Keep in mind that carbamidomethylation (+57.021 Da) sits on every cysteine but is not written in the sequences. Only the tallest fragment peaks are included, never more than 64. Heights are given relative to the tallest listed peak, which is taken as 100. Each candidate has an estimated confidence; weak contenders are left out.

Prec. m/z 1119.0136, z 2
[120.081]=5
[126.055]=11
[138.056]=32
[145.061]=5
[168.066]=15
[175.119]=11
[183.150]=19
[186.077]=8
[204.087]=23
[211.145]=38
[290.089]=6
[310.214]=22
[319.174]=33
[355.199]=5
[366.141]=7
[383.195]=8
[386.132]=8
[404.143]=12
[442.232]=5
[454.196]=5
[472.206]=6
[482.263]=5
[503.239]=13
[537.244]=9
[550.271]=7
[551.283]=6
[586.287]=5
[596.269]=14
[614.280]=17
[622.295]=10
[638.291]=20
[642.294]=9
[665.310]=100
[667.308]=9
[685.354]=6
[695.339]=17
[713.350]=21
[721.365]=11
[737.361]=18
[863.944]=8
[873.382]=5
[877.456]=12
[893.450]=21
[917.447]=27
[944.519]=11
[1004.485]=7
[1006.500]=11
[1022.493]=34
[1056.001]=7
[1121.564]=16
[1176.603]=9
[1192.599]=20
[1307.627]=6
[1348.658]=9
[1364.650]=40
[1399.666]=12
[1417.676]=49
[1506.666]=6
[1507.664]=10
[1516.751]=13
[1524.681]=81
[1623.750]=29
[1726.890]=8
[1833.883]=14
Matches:
#1 GDSGSPLVCGDAVEGVVTW(+31.99)GSR - good, 90%
Theoretical neutral mass: 2236.0066 Da
Precursor mass error: +2.7 ppm
Share of listed intensity explained: 58%
Taxon: Mus musculus
Order not shown by the fragments: G1-S5, P6-L7, G15-V16, G20-S21
Identified fragments: 145.061 = a2, 175.119 = y1, 183.150 = PL-CO internal, 211.145 = PL internal, 310.214 = PLV internal, 319.174 = y3, 355.199 = GSPL internal, 386.132 = b5-H2O, 404.143 = b5, 537.244 = y4, 586.287 = a7, 596.269 = b7-H2O, 614.280 = b7, 638.291 = y5, 642.294 = PLVCGD internal, 685.354 = a8, 695.339 = b8-H2O, 713.350 = b8, 737.361 = y6, 873.382 = b9, 893.450 = y8, 917.447 = y17++, 1004.485 = y9-H2O, 1022.493 = y9, 1121.564 = y10, 1192.599 = y11, 1307.627 = y12, 1364.650 = y13, 1506.666 = y14-H2O, 1507.664 = y14-NH3, 1524.681 = y14, 1623.750 = y15, 1833.883 = y17

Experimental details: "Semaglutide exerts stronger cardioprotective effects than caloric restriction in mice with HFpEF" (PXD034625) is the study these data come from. The sample comes from Mus musculus. Conditions of this sample: material: blood plasma. Protein digestion was performed with trypsin. Frag. method: HCD.